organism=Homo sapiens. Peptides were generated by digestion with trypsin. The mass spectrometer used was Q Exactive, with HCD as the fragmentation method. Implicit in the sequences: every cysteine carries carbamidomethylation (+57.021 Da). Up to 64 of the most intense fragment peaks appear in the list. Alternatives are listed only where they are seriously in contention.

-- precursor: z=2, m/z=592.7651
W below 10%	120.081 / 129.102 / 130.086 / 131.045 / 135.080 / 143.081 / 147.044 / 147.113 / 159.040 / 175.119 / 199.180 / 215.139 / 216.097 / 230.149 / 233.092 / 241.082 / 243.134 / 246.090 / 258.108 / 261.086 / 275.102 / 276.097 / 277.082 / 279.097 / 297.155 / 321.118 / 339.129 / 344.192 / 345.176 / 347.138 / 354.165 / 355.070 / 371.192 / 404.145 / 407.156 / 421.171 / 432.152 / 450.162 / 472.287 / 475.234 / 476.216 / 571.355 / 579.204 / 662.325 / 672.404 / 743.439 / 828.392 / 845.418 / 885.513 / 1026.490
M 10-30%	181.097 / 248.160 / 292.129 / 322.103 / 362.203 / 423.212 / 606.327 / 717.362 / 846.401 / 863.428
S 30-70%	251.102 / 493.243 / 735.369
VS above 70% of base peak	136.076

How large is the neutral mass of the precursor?
(m/z − 1.00728) × 2 = 1183.516 Da.

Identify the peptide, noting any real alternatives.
{"[+43.0058]-DYQELMNTK": "very likely, 90%"}

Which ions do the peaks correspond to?
ion	m/z
y(1)-H2O	129.10
y(1)-NH3	130.09
a(1)	131.05
Y immonium	136.08
y(1)	147.11
b(1)	159.04
int. EL-CO	215.14
int. NT	216.10
y(2)-H2O	230.15
int. EL	243.13
int. MN	246.09
y(2)	248.16
int. QE	258.11
int. YQ	292.13
b(2)	322.10
y(3)-H2O	344.19
y(3)-NH3	345.18
int. MNT	347.14
y(3)	362.20
int. QEL	371.19
int. YQE	421.17
y(7)-H2O 2+	423.21
b(3)-H2O	432.15
b(3)	450.16
y(4)-H2O	475.23
y(4)-NH3	476.22
y(4)	493.24
b(4)	579.20
y(5)	606.33
y(6)-H2O	717.36
y(6)	735.37
y(7)-H2O	845.42
y(7)-NH3	846.40
y(7)	863.43
y(8)	1026.49

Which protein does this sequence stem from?
Keratin, type II cytoskeletal 1 (KRT1, P04264), residues 464 to 472.

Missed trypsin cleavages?
None were missed.

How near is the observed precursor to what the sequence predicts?
m/z calculated: 592.7662. Resulting error: -1.9 ppm.